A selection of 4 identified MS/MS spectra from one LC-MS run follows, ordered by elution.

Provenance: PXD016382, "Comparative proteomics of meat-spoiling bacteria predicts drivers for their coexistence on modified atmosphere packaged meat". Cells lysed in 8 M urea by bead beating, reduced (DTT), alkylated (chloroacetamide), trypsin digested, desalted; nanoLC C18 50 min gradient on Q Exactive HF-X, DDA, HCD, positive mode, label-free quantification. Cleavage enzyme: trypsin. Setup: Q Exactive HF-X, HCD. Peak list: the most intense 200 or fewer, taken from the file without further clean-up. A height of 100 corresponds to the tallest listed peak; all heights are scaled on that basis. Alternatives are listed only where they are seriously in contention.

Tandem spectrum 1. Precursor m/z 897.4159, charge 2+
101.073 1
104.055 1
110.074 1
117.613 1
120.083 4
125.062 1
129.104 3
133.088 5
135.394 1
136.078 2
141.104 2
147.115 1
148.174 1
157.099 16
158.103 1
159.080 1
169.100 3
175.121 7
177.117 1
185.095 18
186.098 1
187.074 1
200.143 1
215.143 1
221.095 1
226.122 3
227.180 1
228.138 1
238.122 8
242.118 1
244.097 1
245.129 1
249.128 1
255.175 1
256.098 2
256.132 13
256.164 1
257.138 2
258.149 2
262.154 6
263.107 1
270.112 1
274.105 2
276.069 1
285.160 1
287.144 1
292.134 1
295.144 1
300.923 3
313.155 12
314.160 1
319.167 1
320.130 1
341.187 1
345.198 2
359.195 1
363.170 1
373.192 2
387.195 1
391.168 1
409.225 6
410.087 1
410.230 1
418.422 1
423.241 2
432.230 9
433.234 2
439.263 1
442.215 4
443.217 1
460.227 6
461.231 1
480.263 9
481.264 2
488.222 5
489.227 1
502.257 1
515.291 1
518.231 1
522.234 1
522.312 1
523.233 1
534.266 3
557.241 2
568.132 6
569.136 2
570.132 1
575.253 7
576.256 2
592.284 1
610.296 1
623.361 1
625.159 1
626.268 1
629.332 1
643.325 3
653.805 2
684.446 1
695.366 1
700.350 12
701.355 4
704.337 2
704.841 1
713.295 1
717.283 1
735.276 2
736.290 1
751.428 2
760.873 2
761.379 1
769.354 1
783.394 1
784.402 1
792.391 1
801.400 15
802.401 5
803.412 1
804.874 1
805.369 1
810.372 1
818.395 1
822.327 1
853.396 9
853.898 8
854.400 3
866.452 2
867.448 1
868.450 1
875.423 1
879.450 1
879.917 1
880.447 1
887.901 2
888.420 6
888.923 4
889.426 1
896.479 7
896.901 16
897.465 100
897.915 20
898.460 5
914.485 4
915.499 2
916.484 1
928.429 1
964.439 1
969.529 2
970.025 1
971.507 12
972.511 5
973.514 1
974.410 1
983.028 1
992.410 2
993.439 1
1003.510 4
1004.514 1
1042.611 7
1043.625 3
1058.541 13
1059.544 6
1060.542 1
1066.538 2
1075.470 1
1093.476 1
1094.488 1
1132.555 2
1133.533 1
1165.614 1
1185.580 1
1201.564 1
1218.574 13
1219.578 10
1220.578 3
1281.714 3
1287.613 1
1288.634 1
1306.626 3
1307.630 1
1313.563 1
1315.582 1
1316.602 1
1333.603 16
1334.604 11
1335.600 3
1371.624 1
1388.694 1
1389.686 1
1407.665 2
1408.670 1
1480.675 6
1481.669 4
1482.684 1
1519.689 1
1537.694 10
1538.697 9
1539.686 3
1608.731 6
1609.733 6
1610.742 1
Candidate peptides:
* SPAGFDC(cam)SGLTGYAFSR isolated at M+1, confident, 99%
Peak assignments:
  175.121 y1+
  262.154 y2+
  409.225 y3+
  480.263 y4+
  643.325 y5+
  700.350 y6+
  801.400 y7+
  914.485 y8+
  971.507 y9+
  1058.541 y10+
  1218.574 y11+
  1333.603 y12+
  1480.675 y13+
  1537.694 y14+
  769.354 y14++
  1608.731 y15+
  804.874 y15++
  853.396 y16++
  185.095 b2+
  256.132 b3+
  313.155 b4+
  460.227 b5+
  575.253 b6+
  822.327 b8+
  1093.476 b11+
  1313.563 b13+
  245.129 y2-NH3+
  783.394 y7-H2O+
  1315.582 y12-H2O+
  1519.689 y14-H2O+
  238.122 b3-H2O+
  295.144 b4-H2O+
  442.215 b5-H2O+
  557.241 b6-H2O+
  974.410 b10-H2O+
  1075.470 b11-H2O+
  157.099 a2+
  228.138 a3+
  285.160 a4+
  432.230 a5+
  887.901 precursor-H2O++
  141.104 int. PA-CO
  159.080 int. TG
  169.100 int. PA
  215.143 int. LT
  221.095 int. GY
  226.122 int. PAG
  258.149 int. SGL
  263.107 int. FD
  276.069 int. DC(cam)
  292.134 int. GYA
  320.130 int. GFD
  359.195 int. SGLT
  373.192 int. PAGF
  391.168 int. AGFD
  488.222 int. PAGFD
  120.083 imm F
  136.078 imm Y
  158.103 a2+ 13C
  186.098 b2+ 13C
  257.138 b3+ 13C
  314.160 b4+ 13C
  410.230 y3+ 13C
  433.234 a5+ 13C
  443.217 b5-H2O+ 13C
  461.231 b5+ 13C
  481.264 y4+ 13C
  489.227 int. PAGFD 13C
  576.256 b6+ 13C
  701.355 y6+ 13C
  784.402 y7-H2O+ 13C
  802.401 y7+ 13C
  805.369 y15++ 13C
  853.898 y16++ 13C
  854.400 y16++ 13C2
  972.511 y9+ 13C
  973.514 y9+ 13C2
  1059.544 y10+ 13C
  1060.542 y10+ 13C2
  1094.488 b11+ 13C
  1219.578 y11+ 13C
  1220.578 y11+ 13C2
  1334.604 y12+ 13C
  1335.600 y12+ 13C2
  1481.669 y13+ 13C
  1482.684 y13+ 13C2
  1538.697 y14+ 13C
  1609.733 y15+ 13C
  1610.742 y15+ 13C2

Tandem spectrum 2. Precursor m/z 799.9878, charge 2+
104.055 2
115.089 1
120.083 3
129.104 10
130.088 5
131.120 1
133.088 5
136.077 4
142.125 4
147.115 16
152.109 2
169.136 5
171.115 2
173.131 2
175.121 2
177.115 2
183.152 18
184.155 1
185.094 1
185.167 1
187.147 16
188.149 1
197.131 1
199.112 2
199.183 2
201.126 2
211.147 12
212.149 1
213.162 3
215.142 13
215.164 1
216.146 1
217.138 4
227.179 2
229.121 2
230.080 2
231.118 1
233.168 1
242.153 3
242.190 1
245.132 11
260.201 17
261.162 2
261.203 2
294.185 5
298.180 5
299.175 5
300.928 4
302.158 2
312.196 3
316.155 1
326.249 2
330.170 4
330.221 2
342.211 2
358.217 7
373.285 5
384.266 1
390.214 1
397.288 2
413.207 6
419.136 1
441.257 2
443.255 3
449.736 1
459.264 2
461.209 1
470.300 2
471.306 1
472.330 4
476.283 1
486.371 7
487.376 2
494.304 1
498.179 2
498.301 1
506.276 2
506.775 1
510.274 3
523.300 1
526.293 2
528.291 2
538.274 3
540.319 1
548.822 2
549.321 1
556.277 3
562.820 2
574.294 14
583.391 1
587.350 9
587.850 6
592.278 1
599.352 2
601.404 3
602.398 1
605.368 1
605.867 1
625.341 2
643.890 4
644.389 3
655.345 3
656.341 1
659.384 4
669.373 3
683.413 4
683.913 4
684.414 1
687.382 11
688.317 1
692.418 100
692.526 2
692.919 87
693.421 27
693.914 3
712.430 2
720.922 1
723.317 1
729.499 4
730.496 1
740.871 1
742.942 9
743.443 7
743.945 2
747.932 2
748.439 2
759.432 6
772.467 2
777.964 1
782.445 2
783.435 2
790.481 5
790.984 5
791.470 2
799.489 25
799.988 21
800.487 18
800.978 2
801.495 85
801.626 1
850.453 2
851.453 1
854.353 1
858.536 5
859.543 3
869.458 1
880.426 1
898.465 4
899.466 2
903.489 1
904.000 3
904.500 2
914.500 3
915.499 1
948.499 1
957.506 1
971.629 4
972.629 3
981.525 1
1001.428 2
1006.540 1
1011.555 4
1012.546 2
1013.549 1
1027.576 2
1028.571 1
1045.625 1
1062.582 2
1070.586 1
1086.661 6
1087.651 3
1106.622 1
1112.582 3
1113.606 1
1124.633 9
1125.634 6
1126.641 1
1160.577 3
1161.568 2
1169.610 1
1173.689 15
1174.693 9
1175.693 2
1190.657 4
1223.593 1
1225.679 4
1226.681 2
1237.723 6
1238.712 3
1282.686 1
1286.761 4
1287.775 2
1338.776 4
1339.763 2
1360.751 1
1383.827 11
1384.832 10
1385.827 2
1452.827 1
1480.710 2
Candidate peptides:
* LTPLSDLEKDIIIK isolated at M+1, confident, 99%
Peak assignments:
  147.115 y1+
  260.201 y2+
  373.285 y3+
  486.371 y4+
  601.404 y5+
  729.499 y6+
  858.536 y7+
  971.629 y8+
  1086.661 y9+
  1173.689 y10+
  587.350 y10++
  1286.761 y11+
  643.890 y11++
  1383.827 y12+
  692.418 y12++
  742.942 y13++
  215.142 b2+
  312.196 b3+
  1225.679 b11+
  1338.776 b12+
  129.104 y1-H2O+
  130.088 y1-NH3+
  242.190 y2-H2O+
  583.391 y5-H2O+
  683.413 y12-H2O++
  197.131 b2-H2O+
  294.185 b3-H2O+
  494.304 b5-H2O+
  187.147 a2+
  790.481 precursor-H2O++
  799.489 precursor++
  171.115 int. TP-CO
  173.131 int. LS-CO
  183.152 int. PL-CO
  199.112 int. TP
  199.183 int. II-CO
  201.126 int. LS
  211.147 int. PL
  227.179 int. II
  229.121 int. DL
  298.180 int. PLS
  316.155 int. LSD
  413.207 int. PLSD
  470.300 int. KDII
  526.293 int. PLSDL
  184.155 int. PL-CO 13C
  188.149 a2+ 13C
  212.149 int. PL 13C
  216.146 b2+ 13C
  261.203 y2+ 13C
  487.376 y4+ 13C
  587.850 y10++ 13C
  644.389 y11++ 13C
  683.913 y12-H2O++ 13C
  684.414 y12-H2O++ 13C2
  692.919 y12++ 13C
  693.421 y12++ 13C2
  730.496 y6+ 13C
  743.443 y13++ 13C
  743.945 y13++ 13C2
  790.984 precursor-H2O++ 13C
  799.988 precursor++ 13C
  800.487 precursor++ 13C2
  859.543 y7+ 13C
  972.629 y8+ 13C
  1174.693 y10+ 13C
  1175.693 y10+ 13C2
  1226.681 b11+ 13C
  1287.775 y11+ 13C
  1384.832 y12+ 13C
  1385.827 y12+ 13C2

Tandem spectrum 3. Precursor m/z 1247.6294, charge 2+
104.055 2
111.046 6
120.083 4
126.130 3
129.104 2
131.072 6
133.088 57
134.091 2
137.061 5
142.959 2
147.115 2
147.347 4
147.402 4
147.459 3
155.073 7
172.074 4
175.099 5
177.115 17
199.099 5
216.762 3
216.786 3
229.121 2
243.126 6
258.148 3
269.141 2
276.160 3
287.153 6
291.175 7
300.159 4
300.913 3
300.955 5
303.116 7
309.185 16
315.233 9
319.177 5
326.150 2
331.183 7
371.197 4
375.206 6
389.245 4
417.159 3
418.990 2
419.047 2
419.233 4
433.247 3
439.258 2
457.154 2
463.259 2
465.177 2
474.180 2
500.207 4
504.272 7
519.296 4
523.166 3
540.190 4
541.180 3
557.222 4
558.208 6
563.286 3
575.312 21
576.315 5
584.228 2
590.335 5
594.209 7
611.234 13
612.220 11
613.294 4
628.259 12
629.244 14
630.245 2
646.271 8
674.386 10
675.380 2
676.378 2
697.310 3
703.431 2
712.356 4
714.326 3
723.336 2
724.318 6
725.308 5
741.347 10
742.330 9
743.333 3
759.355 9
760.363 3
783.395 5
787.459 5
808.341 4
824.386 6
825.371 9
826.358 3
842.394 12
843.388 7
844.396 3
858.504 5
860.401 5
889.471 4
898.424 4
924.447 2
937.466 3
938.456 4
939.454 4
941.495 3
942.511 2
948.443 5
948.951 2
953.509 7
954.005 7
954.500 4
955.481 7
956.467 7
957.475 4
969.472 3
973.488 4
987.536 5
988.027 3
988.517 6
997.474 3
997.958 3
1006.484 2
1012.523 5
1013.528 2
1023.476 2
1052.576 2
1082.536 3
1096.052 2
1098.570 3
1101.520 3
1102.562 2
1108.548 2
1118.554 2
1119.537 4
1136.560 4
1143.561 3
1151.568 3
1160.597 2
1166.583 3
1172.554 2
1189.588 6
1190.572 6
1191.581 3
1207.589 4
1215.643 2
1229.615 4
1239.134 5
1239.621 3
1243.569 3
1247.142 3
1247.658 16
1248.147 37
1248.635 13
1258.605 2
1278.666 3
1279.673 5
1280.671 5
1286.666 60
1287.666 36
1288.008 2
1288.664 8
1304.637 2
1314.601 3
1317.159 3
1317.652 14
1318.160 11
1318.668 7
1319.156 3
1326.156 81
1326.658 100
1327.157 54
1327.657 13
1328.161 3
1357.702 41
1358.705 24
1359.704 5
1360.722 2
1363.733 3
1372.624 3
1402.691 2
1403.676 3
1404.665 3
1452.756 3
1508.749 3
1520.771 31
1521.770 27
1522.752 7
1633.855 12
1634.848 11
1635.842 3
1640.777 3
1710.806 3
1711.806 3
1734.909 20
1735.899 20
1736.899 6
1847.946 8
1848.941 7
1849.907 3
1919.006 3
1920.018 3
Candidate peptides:
* NGMNGTAITLYAPSDEALVADIEK isolated at M+1, confident, 99%
Peak assignments:
  147.115 y1+
  276.160 y2+
  389.245 y3+
  504.272 y4+
  575.312 y5+
  674.386 y6+
  787.459 y7+
  858.504 y8+
  987.536 y9+
  1102.562 y10+
  1286.666 y12+
  1357.702 y13+
  1520.771 y14+
  1633.855 y15+
  1734.909 y16+
  1919.006 y18+
  172.074 b2+
  303.116 b3+
  417.159 b4+
  474.180 b5+
  646.271 b7+
  759.355 b8+
  860.401 b9+
  973.488 b10+
  1136.560 b11+
  1207.589 b12+
  1304.637 b13+
  129.104 y1-H2O+
  258.148 y2-H2O+
  457.154 b5-NH3+
  557.222 b6-H2O+
  558.208 b6-NH3+
  628.259 b7-H2O+
  629.244 b7-NH3+
  741.347 b8-H2O+
  742.330 b8-NH3+
  842.394 b9-H2O+
  955.481 b10-H2O+
  956.467 b10-NH3+
  1118.554 b11-H2O+
  1119.537 b11-NH3+
  1190.572 b12-NH3+
  229.121 int. DI
  300.159 int. ADI
  500.207 int. PSDEA
  613.294 int. PSDEAL
  104.055 imm M
  576.315 y5+ 13C
  630.245 b7-NH3+ 13C
  743.333 b8-NH3+ 13C
  760.363 b8+ 13C
  957.475 b10-NH3+ 13C
  1191.581 b12-NH3+ 13C
  1287.666 y12+ 13C
  1288.664 y12+ 13C2
  1358.705 y13+ 13C
  1359.704 y13+ 13C2
  1521.770 y14+ 13C
  1634.848 y15+ 13C
  1635.842 y15+ 13C2
  1735.899 y16+ 13C
  1736.899 y16+ 13C2
  1920.018 y18+ 13C

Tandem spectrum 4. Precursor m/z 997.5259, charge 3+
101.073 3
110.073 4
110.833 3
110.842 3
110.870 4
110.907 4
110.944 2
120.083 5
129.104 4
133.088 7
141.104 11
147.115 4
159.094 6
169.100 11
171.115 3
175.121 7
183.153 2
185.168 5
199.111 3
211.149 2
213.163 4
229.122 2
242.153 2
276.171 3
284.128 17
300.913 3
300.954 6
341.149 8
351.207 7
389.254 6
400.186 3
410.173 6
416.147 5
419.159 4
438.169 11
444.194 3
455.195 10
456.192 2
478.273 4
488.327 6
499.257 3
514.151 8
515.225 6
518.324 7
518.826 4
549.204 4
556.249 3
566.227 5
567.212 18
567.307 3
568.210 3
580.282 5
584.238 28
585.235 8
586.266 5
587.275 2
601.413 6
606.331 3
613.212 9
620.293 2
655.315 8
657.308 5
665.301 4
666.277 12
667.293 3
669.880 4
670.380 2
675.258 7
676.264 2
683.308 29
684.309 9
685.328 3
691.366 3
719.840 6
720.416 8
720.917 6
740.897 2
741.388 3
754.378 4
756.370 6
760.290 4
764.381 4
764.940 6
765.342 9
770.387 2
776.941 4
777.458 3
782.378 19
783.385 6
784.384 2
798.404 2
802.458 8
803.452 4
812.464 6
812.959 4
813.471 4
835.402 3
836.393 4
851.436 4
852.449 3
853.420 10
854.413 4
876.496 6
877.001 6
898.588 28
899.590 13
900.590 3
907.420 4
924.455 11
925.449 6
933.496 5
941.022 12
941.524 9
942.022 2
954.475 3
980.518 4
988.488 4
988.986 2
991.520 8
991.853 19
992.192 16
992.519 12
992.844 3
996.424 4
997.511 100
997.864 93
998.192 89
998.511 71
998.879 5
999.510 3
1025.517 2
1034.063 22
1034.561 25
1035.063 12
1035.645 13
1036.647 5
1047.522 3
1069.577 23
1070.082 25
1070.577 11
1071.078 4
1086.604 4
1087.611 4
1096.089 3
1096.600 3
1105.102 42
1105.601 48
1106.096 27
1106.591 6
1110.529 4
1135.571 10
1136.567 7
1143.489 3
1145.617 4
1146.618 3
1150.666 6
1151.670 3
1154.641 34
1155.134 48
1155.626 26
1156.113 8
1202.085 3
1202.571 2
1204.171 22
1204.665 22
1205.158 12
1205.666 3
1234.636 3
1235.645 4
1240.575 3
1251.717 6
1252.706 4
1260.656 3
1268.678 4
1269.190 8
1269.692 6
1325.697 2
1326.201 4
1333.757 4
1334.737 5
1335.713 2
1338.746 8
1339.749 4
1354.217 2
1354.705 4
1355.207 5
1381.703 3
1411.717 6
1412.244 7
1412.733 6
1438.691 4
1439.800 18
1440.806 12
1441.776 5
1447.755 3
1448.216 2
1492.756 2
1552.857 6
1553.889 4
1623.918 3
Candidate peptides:
* PADGNEVVAAWEQAITSTDHPTVLVLTR, confident, 99%
Peak assignments:
  175.121 y1+
  276.171 y2+
  389.254 y3+
  488.327 y4+
  601.413 y5+
  898.588 y8+
  1035.645 y9+
  518.324 y9++
  1150.666 y10+
  1251.717 y11+
  1338.746 y12+
  669.880 y12++
  1439.800 y13+
  720.416 y13++
  1552.857 y14+
  776.941 y14++
  1623.918 y15+
  812.464 y15++
  876.496 y16++
  941.022 y17++
  1034.063 y18++
  1069.577 y19++
  1105.102 y20++
  1154.641 y21++
  1204.171 y22++
  1268.678 y23++
  1325.697 y24++
  1354.217 y25++
  1411.717 y26++
  169.100 b2+
  284.128 b3+
  341.149 b4+
  455.195 b5+
  584.238 b6+
  683.308 b7+
  782.378 b8+
  853.420 b9+
  924.455 b10+
  1110.529 b11+
  1438.691 b14+
  803.452 y15-H2O++
  1096.089 y20-H2O++
  1145.617 y21-H2O++
  438.169 b5-NH3+
  566.227 b6-H2O+
  567.212 b6-NH3+
  665.301 b7-H2O+
  666.277 b7-NH3+
  764.381 b8-H2O+
  765.342 b8-NH3+
  835.402 b9-H2O+
  836.393 b9-NH3+
  907.420 b10-NH3+
  141.104 a2+
  655.315 a7+
  754.378 a8+
  991.520 precursor-H2O+++
  991.853 precursor-NH3+++
  171.115 int. VA
  185.168 int. VL-CO
  199.111 int. PT
  213.163 int. VL
  229.122 int. EV
  242.153 int. VAA
  400.186 int. GNEV
  416.147 int. DGNE
  444.194 int. WEQ
  101.073 imm Q
  110.073 imm H
  159.094 imm W
  518.826 y9++ 13C
  568.210 b6-NH3+ 13C
  670.380 y12++ 13C
  684.309 b7+ 13C
  720.917 y13++ 13C
  783.385 b8+ 13C
  784.384 b8+ 13C2
  812.959 y15++ 13C
  877.001 y16++ 13C
  899.590 y8+ 13C
  900.590 y8+ 13C2
  941.524 y17++ 13C
  942.022 y17++ 13C2
  992.192 precursor-NH3+++ 13C
  992.519 precursor-NH3+++ 13C2
  1034.561 y18++ 13C
  1035.063 y18++ 13C2
  1036.647 y9+ 13C
  1070.082 y19++ 13C
  1070.577 y19++ 13C2
  1071.078 y19++ 13C3
  1096.600 y20-H2O++ 13C
  1105.601 y20++ 13C
  1106.096 y20++ 13C2
  1106.591 y20++ 13C3
  1151.670 y10+ 13C
  1155.134 y21++ 13C
  1155.626 y21++ 13C2
  1204.665 y22++ 13C
  1205.158 y22++ 13C2
  1205.666 y22++ 13C3
  1269.190 y23++ 13C
  1269.692 y23++ 13C2
  1326.201 y24++ 13C
  1339.749 y12+ 13C
  1440.806 y13+ 13C